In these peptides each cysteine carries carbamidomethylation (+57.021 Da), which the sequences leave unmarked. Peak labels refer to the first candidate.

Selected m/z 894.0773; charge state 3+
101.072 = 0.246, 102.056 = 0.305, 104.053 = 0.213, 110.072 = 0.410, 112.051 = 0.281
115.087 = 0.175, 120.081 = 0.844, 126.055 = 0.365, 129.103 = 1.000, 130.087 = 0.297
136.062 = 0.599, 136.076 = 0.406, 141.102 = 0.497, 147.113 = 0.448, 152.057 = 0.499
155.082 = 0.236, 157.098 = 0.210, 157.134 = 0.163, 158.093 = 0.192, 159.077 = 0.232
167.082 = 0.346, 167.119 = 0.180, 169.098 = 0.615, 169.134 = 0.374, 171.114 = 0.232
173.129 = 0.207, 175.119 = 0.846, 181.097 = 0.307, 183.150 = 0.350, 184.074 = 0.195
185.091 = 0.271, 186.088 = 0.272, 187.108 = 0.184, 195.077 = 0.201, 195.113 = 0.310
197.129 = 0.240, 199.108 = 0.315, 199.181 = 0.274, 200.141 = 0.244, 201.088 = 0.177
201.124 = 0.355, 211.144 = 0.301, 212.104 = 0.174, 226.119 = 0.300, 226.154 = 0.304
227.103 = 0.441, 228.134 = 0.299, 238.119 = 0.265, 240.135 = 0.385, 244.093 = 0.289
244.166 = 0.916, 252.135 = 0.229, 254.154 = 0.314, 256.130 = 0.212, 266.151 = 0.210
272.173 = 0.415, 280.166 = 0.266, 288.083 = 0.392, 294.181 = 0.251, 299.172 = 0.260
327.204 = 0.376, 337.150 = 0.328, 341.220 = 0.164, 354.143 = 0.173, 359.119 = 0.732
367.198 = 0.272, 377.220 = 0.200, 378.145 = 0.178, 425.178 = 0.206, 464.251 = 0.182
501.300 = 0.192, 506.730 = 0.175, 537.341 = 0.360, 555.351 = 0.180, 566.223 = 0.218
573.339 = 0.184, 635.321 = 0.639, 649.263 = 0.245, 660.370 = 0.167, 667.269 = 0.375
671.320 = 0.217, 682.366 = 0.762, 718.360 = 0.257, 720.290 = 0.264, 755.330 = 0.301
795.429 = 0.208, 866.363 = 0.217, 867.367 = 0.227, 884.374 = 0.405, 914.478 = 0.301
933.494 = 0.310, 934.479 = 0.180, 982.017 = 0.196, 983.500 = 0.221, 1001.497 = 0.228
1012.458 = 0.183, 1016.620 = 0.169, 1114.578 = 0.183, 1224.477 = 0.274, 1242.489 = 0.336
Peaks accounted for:
147.11,y1
244.17,y2
425.18,y3
635.32,y5
1012.46,y8
506.73,y8(2+)
226.12,b2
755.33,b7
884.37,b8
1242.49,b12
129.10,y1-H2O
130.09,y1-NH3
226.15,y2-H2O
327.20,y3-H3PO4
537.34,y5-H3PO4
718.36,y6-H3PO4
914.48,y8-H3PO4
337.15,b3-NH3
566.22,b5-NH3
667.27,b6-NH3
866.36,b8-H2O
1224.48,b12-H2O
101.07,a1
244.09,internal AGD
288.08,internal GDD
359.12,internal AGDD
378.15,internal PVT(+79.97)
102.06,imm. E
867.37,b8-H2O M+1
Top candidate: QPQNDTAEAGDDLIISPVT(+79.97)PLT(+79.97)PK
Match probability: 0.99
Elemental formula: C109H180N28O46P2 | Calculated monoisotopic mass: 2679.2082 Da | Explained intensity: 34% | Backbone bonds with an ion: 9 of 23 | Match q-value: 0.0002 | Source protein: Uncharacterized protein (NCU07192, Q1K5V2) | Protein positions: 194-217 | Organism: Neurospora crassa | Stretches of unproven order: Q1-P2, Q3-A7, A9-D12, L13-S16, P17-T19, P20-L21

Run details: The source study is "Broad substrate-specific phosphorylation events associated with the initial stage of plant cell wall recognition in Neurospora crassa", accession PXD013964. Species sampled: Neurospora crassa. Conditions of this sample: strain: FGSC 2489; genotype: wild type; medium: Vogel's salts, pre-grown on 2% sucrose; treatment: D-xylose; dose: 2 mM; time: 2 minute; extract: IMAC phosphopeptide enrichment. The proteins underwent trypsin digestion. For these measurements the instrument was Q Exactive.